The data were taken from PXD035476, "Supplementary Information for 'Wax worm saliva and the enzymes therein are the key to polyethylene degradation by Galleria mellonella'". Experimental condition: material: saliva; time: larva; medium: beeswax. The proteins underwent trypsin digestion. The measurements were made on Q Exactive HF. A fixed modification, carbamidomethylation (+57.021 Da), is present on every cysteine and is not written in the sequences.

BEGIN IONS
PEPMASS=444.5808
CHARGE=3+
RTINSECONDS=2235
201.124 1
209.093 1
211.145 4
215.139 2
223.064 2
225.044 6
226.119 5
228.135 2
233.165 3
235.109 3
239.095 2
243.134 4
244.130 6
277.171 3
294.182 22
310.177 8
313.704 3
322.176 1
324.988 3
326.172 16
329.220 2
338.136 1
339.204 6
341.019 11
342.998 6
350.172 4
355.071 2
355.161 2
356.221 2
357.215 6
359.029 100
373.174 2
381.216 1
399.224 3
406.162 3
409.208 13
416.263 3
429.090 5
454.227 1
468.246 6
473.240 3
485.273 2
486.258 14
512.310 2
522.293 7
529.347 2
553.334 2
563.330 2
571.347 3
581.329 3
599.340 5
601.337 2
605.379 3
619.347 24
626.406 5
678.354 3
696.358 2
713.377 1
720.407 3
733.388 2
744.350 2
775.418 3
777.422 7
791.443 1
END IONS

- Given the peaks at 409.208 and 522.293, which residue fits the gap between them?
  Measured gap 113.085 versus residue mass 113.084: a match to leucine or isoleucine (L/I).

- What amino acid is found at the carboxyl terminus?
  K, that is, lysine.

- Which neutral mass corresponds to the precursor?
  Neutral mass = 3 × (m/z − 1.00728) = 1330.721 Da.

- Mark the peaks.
  619.35 -> y5, 294.18 -> y2, 326.17 -> PID internal, 486.26 -> b4, 409.21 -> y3, 310.18 -> y5^2+, 522.29 -> y4, 244.13 -> b2, 339.20 -> b3-18, 357.22 -> b3, 468.25 -> b4-18, 599.34 -> b5, 226.12 -> b2-18, 581.33 -> b5-18, 571.35 -> a5, 473.24 -> PIDF internal, 696.36 -> b6-17, 601.34 -> y5-18, 329.22 -> a3, 356.22 -> IEI internal, 733.39 -> y6, 713.38 -> b6

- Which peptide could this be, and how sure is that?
  N(+0.98)KIEINPIDFK
Confidence: 0.99
Lower-ranked matches: none in contention

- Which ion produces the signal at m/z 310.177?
  Ion y5^2+ is the peak at m/z 310.177: the last 5 residues (PIDFK), charge 2+.

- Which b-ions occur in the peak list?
  b2, b3, b4, b5 and b6.

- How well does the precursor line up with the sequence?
  The computed m/z is 444.5784; the error is therefore +5.5 ppm.